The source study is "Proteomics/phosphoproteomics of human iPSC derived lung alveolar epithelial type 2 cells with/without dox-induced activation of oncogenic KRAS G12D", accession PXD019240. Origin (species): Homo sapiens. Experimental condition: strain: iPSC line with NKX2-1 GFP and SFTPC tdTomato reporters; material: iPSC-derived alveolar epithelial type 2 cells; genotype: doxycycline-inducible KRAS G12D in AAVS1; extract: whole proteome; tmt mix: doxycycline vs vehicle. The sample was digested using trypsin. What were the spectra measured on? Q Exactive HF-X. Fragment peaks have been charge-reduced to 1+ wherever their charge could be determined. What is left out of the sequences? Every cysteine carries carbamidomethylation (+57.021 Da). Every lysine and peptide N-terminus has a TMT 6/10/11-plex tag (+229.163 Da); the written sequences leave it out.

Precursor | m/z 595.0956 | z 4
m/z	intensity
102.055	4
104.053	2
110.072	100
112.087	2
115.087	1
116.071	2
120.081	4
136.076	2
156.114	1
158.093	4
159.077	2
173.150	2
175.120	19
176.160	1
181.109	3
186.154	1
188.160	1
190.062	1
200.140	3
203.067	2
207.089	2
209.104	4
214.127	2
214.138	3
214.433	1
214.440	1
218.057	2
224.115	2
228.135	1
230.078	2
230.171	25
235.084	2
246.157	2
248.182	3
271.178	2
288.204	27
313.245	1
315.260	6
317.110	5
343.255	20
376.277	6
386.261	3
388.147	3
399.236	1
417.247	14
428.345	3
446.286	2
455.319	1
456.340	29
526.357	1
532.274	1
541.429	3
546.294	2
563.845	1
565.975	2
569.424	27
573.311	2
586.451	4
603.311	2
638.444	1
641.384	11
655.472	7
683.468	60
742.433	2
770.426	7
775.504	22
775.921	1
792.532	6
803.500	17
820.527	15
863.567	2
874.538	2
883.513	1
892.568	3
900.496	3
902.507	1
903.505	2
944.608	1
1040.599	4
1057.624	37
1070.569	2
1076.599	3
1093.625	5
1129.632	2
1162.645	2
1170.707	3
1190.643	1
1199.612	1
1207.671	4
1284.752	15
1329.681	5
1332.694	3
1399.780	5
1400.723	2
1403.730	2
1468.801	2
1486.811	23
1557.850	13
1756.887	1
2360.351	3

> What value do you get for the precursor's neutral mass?
In daltons, 2376.353, from (m/z − 1.00728) × 4.

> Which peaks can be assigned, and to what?
m/z 175.120: y1
m/z 288.204: y2
m/z 417.247: y3
m/z 532.274: y4
m/z 603.311: y5
m/z 1057.624: y7
m/z 1170.707: y8
m/z 1284.752: y9
m/z 1399.780: y10
m/z 1486.811: y11
m/z 1557.850: y12
m/z 343.255: b1
m/z 456.340: b2
m/z 569.424: b3
m/z 683.468: b4
m/z 820.527: b5
m/z 446.286: b6++
m/z 1093.625: b8
m/z 1207.671: b9
m/z 158.093: y1-NH3
m/z 271.178: y2-NH3
m/z 399.236: y3-H2O
m/z 1040.599: y7-NH3
m/z 1468.801: y11-H2O
m/z 770.426: y12-H2O++
m/z 803.500: b5-NH3
m/z 874.538: b6-NH3
m/z 1076.599: b8-NH3
m/z 1190.643: b9-NH3
m/z 315.260: a1
m/z 428.345: a2
m/z 541.429: a3
m/z 655.472: a4
m/z 792.532: a5
m/z 159.077: internal AS
m/z 181.109: internal HA-CO
m/z 200.140: internal LN-CO
m/z 203.067: internal SD
m/z 209.104: internal HA
m/z 228.135: internal LN
m/z 230.078: internal DN
m/z 317.110: internal SDN
m/z 388.147: internal ASDN
m/z 455.319: internal PK
m/z 526.357: internal PKA
m/z 641.384: internal PKAD
m/z 883.513: internal PKADEI
m/z 102.055: imm. E
m/z 110.072: imm. H
m/z 112.087: imm. R-NH3
m/z 230.171: tag ion

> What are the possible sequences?
* LLLNHASDNIPKADEIR, 0.99

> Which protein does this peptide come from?
DNA replication complex GINS protein PSF2 (GINS2, Q9Y248), residues 98 to 114.

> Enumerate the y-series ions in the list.
y1, y2, y3, y4, y5, y7, y8, y9, y10, y11 and y12.

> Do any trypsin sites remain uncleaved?
No cut occurred after K12, so the count is 1.

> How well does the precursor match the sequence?
The expected m/z is 595.0955, making the error +0.1 ppm.